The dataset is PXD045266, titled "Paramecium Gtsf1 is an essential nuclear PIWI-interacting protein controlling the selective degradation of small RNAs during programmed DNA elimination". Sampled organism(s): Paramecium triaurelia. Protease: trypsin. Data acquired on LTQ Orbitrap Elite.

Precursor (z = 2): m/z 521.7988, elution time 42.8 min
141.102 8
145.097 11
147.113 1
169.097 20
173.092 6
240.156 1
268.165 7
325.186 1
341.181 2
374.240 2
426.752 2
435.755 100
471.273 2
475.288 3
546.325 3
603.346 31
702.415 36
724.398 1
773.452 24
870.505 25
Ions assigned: AP-CO internal at 141.10, a2 at 145.10, y1 at 147.11, AP internal at 169.10, b2 at 173.09, PAV internal at 268.17, PAVG internal at 325.19, b4 at 341.18, y4 at 374.24, y10-H2O²⁺ at 426.75, y10²⁺ at 435.76, y11²⁺ at 471.27, y5 at 475.29, y6 at 546.33, y7 at 603.35, y8 at 702.42, y9 at 773.45, y10 at 870.51
Shortlist:
* TAPAVGATGGLK (prob. 99%)
Calculated mass: 1041.5819 Da
Precursor neutral mass: 1041.583 Da
Order taken from the database: G9-L11